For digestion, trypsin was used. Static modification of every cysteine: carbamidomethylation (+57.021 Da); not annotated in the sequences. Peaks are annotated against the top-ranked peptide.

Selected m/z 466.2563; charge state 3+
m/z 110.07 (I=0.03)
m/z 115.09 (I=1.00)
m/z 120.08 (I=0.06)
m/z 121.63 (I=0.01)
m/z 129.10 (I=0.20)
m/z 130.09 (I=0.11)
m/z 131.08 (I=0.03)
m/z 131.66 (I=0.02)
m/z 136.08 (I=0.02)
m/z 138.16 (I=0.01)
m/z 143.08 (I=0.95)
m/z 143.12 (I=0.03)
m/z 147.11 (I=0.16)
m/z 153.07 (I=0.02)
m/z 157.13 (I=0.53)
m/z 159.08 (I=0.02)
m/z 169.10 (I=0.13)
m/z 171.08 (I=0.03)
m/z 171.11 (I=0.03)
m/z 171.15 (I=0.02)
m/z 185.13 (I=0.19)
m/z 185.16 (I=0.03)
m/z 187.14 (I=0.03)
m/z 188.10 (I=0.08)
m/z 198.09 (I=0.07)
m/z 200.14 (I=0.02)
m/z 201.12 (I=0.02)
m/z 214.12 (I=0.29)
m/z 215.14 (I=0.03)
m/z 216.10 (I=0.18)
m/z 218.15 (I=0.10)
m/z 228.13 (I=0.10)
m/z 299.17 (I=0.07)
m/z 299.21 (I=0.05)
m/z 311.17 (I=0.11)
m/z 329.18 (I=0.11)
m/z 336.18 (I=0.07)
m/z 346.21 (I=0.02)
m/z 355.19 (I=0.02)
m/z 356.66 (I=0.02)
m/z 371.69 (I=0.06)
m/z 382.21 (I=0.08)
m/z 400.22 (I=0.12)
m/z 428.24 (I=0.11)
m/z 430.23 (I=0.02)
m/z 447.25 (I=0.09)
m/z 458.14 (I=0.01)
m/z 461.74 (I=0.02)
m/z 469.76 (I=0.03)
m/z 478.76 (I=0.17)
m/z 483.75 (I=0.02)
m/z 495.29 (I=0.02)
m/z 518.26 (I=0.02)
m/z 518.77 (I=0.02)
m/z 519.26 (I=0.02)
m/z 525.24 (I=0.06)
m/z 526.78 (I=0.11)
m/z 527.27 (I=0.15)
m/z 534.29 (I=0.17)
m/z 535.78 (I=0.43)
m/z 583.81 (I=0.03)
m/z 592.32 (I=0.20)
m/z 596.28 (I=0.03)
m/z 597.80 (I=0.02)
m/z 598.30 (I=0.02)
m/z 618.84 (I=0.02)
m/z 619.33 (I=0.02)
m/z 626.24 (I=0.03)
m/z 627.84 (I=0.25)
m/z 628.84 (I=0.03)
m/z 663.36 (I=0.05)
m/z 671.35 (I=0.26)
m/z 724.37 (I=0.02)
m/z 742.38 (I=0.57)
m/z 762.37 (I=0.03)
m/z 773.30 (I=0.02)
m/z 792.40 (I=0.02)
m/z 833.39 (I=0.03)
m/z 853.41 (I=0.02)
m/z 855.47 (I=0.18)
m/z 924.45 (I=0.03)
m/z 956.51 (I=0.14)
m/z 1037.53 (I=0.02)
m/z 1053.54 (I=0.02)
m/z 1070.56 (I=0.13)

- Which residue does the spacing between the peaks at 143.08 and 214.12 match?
  Between the peaks lies a gap of 71.04, matching alanine (A), for which the residue mass is 71.04.

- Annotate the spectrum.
  110.07: imm. H, 115.09: a2, 129.10: y1-H2O, 130.09: y1-NH3, 131.08: TG-CO internal, 143.08: b2, 147.11: y1, 157.13: AI-CO internal, 159.08: TG internal, 185.13: AI internal, 187.14: TI-CO internal, 188.10: NT-CO internal, 198.09: NT-H2O internal, 200.14: y2-H2O, 201.12: y2-NH3, 214.12: b3, 215.14: TI internal, 216.10: NT internal, 218.15: y2, 228.13: IN internal, 299.17: AIN internal, 329.18: y4-NH3, 336.18: y7++, 346.21: y4, 371.69: y8++, 400.22: AINT internal, 428.24: y9++, 430.23: y5-NH3, 447.25: y5, 469.76: y10-H2O++, 478.76: y10++, 526.78: y11-H2O++, 527.27: y11-NH3++, 534.29: y6, 535.78: y11++, 583.81: y12-NH3++, 592.32: y12++, 618.84: y13-H2O++, 619.33: y13-NH3++, 627.84: y13++, 663.36: y14++, 671.35: y7, 724.37: y8-H2O, 742.38: y8, 855.47: y9, 956.51: y10, 1053.54: y11-NH3, 1070.56: y11

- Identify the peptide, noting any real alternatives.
  AAAINTIAHSTGAAK (prob. 0.99)

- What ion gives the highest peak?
  m/z 115.09 corresponds to a2, i.e. the first 2 residues (AA), charge 1+, minus CO.

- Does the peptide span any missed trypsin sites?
  There are none.